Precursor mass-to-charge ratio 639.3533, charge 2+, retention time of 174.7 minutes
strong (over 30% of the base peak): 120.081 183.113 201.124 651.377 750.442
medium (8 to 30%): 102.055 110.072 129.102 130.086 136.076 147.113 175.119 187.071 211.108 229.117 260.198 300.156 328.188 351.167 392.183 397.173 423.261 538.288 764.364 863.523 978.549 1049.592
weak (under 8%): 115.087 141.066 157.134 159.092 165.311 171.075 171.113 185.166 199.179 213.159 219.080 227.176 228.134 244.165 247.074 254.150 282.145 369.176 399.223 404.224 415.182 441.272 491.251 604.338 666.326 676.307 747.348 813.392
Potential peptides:
1. EVADIVLDYLK (confidence 99%)
Molecular formula: C59H96N12O19; Calculated monoisotopic mass: 1276.6915 Da; Precursor mass error: +0.5 ppm; Cleavages seen: 9 of 10; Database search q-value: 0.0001; Residues whose order the peaks leave open: E1-V2
Fragment matches: [(147.113, "y1+"), (260.198, "y2+"), (423.261, "y3+"), (538.288, "y4+"), (651.377, "y5+"), (750.442, "y6+"), (863.523, "y7+"), (978.549, "y8+"), (1049.592, "y9+"), (229.117, "b2+"), (300.156, "b3+"), (415.182, "b4+"), (129.102, "y1-H2O+"), (130.086, "y1-NH3+"), (211.108, "b2-H2O+"), (282.145, "b3-H2O+"), (397.173, "b4-H2O+"), (102.055, "a1+"), (201.124, "a2+"), (171.113, "internal-VA"), (185.166, "internal-IV-CO"), (187.071, "internal-AD"), (213.159, "internal-IV"), (328.188, "internal-DIV"), (392.183, "internal-LDY"), (399.223, "internal-VADI"), (441.272, "internal-DIVL"), (491.251, "internal-VLDY"), (136.076, "immonium Y")]

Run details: Proteins were proteolysed with trypsin. Note that the instrument was Q Exactive.